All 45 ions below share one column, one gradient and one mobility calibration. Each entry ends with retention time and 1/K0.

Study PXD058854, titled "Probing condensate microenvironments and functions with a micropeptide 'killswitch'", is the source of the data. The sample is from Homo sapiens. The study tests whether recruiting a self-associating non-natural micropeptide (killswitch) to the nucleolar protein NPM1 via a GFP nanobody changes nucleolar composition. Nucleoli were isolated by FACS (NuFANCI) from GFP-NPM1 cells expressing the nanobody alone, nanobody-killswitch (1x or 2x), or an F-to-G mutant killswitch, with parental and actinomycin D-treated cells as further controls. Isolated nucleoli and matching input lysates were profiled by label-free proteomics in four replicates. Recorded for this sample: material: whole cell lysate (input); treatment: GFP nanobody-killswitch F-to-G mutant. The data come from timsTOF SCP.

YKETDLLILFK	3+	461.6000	48.4	0.755
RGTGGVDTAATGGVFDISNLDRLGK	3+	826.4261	43.0	1.111
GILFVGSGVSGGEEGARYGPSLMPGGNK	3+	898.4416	44.0	1.010
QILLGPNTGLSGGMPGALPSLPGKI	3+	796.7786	56.4	1.114
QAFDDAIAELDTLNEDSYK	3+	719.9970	50.2	0.975
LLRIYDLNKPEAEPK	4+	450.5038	30.2	0.806
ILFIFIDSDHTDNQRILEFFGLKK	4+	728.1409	60.7	0.938
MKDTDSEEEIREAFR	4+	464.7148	27.2	0.761
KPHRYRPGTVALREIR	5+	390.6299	15.9	0.735
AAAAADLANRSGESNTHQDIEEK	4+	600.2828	16.2	0.898
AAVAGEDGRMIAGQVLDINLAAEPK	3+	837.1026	45.9	1.091
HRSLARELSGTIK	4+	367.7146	17.9	0.727
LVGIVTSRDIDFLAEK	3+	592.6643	44.8	0.863
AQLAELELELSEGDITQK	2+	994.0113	47.1	1.167
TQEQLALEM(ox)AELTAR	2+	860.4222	35.2	1.088
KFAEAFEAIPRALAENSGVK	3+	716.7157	43.1	0.988
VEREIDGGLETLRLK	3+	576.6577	32.6	0.868
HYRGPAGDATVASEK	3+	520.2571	12.5	0.825
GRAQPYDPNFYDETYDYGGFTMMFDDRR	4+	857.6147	49.3	1.022
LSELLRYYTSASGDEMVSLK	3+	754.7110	44.2	1.017
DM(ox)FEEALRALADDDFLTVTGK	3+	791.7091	61.6	0.919
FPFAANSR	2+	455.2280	26.9	0.794
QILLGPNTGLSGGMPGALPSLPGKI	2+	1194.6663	56.4	1.294
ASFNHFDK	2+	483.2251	15.2	0.826
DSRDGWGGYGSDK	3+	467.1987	17.2	0.727
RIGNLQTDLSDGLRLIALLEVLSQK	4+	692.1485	63.5	0.951
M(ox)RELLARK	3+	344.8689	14.0	0.654
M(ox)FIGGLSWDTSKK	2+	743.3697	35.9	1.077
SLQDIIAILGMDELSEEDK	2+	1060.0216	63.1	1.330
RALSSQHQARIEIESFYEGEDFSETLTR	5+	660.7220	40.7	0.971
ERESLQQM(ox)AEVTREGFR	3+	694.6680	33.6	0.934
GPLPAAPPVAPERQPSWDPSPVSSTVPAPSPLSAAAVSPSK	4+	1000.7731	46.8	1.131
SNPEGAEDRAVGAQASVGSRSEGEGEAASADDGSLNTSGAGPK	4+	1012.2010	22.1	1.210
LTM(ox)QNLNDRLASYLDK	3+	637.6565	43.1	0.872
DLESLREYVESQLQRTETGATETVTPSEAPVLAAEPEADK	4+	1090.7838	57.8	0.979
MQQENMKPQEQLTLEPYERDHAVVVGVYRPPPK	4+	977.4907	35.3	1.137
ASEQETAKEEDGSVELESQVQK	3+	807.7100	21.5	1.055
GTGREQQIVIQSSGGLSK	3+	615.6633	23.0	0.895
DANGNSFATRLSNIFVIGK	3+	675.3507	52.5	0.936
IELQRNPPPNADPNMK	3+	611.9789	21.3	0.874
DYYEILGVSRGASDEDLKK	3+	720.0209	35.2	0.978
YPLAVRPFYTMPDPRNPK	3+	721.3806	39.2	0.994
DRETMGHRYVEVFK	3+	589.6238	22.9	0.881
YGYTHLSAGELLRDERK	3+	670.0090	28.5	0.940
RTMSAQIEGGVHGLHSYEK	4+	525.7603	22.4	0.820